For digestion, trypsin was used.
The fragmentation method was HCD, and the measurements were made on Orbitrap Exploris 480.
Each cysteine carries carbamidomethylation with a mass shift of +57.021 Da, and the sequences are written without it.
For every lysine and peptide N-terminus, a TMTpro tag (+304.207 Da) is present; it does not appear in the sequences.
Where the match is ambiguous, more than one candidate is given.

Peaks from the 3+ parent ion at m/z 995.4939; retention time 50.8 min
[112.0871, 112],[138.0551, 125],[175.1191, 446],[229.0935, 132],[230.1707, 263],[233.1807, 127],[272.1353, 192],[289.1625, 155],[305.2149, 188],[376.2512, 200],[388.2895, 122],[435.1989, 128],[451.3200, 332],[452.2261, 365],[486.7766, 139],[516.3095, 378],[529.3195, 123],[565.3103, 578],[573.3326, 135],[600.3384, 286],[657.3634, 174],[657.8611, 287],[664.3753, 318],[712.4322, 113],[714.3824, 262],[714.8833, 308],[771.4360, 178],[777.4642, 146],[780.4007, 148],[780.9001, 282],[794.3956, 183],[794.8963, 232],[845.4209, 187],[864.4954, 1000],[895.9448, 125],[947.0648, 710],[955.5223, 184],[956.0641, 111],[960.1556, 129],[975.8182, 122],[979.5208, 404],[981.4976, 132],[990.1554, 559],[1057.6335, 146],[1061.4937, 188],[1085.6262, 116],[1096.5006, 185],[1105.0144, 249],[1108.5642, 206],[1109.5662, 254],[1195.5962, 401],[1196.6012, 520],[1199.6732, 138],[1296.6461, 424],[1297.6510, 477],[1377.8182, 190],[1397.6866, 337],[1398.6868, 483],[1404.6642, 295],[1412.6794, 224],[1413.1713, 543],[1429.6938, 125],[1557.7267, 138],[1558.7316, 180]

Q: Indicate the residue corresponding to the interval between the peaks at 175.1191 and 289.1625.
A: With a residue mass of 114.0429, asparagine (N) matches the gap of 114.0434.

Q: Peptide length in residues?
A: Peptide length = 23 residues.

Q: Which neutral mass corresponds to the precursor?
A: The calculation (m/z − 1.00728) × 3 returns 2983.460 Da.

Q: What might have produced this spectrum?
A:
1) ERPTPSLNNNCTTSEDSLVLYNR [0.99]

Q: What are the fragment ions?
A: 112.0871 = Imm-R-NH3; 175.1191 = y1; 229.0935 = NN internal; 272.1353 = y2-NH3; 289.1625 = y2; 305.2149 = tag ion; 435.1989 = y3-NH3; 452.2261 = y3; 486.7766 = b6^2+; 565.3103 = y4; 573.3326 = b2-NH3; 600.3384 = b8^2+; 657.3634 = b9^2+; 664.3753 = y5; 714.3824 = b10^2+; 714.8833 = b10^2+ iso1; 771.4360 = b4-NH3; 777.4642 = y6; 794.3956 = b11^2+; 794.8963 = b11^2+ iso1; 864.4954 = y7; 955.5223 = b6-NH3; 979.5208 = y8; 1057.6335 = a7; 1085.6262 = b7; 1108.5642 = y9; 1109.5662 = y9 iso1; 1195.5962 = y10; 1196.6012 = y10 iso1; 1199.6732 = b8; 1296.6461 = y11; 1297.6510 = y11 iso1; 1397.6866 = y12; 1398.6868 = y12 iso1; 1557.7267 = y13; 1558.7316 = y13 iso1

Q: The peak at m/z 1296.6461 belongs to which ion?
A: m/z 1296.6461 is due to y11, that is, the last 11 residues (TSEDSLVLYNR), charge 1+.

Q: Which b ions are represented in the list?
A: b6, b7, b8, b9, b10 and b11.

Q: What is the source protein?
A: Bifunctional glutamate/proline--tRNA ligase (EPRS1, P07814), residues 734 to 756.